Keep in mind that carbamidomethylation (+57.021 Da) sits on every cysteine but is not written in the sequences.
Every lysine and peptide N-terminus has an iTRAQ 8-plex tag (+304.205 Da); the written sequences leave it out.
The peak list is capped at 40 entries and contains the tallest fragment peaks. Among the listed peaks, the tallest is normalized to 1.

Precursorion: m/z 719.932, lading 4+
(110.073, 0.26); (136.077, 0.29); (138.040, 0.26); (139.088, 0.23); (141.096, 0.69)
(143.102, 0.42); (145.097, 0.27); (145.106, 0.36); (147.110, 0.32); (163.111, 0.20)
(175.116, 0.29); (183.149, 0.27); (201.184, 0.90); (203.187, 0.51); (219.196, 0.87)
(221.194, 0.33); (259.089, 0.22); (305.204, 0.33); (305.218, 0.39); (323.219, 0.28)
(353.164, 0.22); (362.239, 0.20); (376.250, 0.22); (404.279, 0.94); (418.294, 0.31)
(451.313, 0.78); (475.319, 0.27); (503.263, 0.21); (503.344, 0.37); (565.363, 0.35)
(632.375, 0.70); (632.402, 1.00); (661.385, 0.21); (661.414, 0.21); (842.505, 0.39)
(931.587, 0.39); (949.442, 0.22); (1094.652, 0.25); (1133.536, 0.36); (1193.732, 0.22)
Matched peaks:
451.313 → y1
565.363 → y2
931.587 → y6
404.279 → b1
503.344 → b2
632.402 → b3
Call: VVEPIIGSDGIEKPAVVNK
Confidence in the match: 90%
Theoretical neutral mass: 2875.7151 Da
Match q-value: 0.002
Source protein: Acetyltransferase component of pyruvate dehydrogenase complex (Ahy_B09g098673, A0A444XRV9)
Residues: 581-599
Protein's organism: Arachis hypogaea

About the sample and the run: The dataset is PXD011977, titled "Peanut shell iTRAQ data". The specimen is from Arachis hypogaea. Sample details: run type: fraction series; material: shell; extract: high-pH reversed-phase peptide fraction; itraq channels: mixed treatment conditions. Digestion was done with trypsin. The mass spectrometer was TripleTOF 5600.